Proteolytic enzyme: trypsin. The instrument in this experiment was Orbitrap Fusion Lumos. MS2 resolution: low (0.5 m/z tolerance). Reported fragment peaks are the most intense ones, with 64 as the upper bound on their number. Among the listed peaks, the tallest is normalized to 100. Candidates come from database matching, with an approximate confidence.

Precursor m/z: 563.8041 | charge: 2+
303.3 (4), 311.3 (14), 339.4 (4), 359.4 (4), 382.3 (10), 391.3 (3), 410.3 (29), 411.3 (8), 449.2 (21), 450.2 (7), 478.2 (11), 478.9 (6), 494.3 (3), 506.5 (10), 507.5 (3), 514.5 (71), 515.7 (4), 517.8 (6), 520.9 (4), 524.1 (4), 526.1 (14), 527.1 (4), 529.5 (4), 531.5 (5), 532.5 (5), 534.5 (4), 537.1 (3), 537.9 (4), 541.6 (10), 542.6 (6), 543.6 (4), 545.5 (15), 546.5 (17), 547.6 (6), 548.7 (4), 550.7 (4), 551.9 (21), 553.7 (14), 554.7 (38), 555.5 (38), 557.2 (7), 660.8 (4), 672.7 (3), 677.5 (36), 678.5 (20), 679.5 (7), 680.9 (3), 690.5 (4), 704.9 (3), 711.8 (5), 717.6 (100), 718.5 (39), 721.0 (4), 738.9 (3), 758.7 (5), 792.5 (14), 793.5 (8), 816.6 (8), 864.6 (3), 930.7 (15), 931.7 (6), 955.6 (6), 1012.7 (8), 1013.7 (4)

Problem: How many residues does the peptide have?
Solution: Number of residues: 10.

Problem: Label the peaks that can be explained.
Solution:
y(6) 717.6
y(9)(2+) 514.5
precursor-H2O(2+) 554.7
b(4) 410.3
y(8) 930.7
b(3) 311.3
a(4) 382.3
y(4) 506.5
y(7) 816.6
b(4) isotope 411.3
y(8) isotope 931.7
a(7) 690.5
b(5) 507.5

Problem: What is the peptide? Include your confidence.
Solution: VPNVPNPAYR
Conf.: very strong
Not ruled out: none close

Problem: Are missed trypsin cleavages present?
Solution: None were missed.

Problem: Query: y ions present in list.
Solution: y4, y6, y7, y8 and y9.

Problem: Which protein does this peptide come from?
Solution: Calreticulin (SELMODRAFT_104516, D8RXN0), residues 272 to 281; the same sequence is also encoded elsewhere (other genes: 1).